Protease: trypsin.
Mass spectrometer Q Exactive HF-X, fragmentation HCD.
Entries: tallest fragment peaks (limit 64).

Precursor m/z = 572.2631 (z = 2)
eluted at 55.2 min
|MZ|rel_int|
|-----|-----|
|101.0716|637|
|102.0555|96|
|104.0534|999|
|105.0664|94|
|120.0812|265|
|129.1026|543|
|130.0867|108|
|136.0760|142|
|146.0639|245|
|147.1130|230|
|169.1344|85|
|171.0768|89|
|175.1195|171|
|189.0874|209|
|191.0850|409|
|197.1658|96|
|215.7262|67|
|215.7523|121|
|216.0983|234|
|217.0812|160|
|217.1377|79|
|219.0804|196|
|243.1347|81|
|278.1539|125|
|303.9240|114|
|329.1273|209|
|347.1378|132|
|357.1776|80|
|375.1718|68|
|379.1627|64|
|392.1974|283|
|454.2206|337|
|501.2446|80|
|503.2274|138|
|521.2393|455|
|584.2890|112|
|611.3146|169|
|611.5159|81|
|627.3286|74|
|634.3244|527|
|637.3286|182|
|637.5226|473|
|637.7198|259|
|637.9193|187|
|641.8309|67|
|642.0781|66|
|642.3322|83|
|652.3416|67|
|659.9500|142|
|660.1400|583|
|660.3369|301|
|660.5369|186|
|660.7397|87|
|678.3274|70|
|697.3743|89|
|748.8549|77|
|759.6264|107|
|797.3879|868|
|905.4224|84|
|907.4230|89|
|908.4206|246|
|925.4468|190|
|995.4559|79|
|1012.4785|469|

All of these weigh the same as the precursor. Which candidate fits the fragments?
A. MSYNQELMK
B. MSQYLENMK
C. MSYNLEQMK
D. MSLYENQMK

B
Matched b and y ions stand at 5 for A, 10 for B, 5 for C and 5 for D.

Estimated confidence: almost certain, 99%
Interpreted peaks: 101.0716 -> Q immonium, 102.0555 -> E immonium, 104.0534 -> M immonium, 129.1026 -> y1-H2O, 130.0867 -> y1-NH3, 136.0760 -> Y immonium, 147.1130 -> y1, 191.0850 -> a2, 216.0983 -> internal SQ, 219.0804 -> b2, 243.1347 -> internal LE, 278.1539 -> y2, 329.1273 -> b3-H2O, 347.1378 -> b3, 357.1776 -> internal LEN, 375.1718 -> y3-NH3, 379.1627 -> internal SQY, 392.1974 -> y3, 454.2206 -> y7-H2O++, 503.2274 -> y4-H2O, 521.2393 -> y4, 634.3244 -> y5, 797.3879 -> y6, 908.4206 -> y7-NH3, 925.4468 -> y7, 995.4559 -> y8-NH3, 1012.4785 -> y8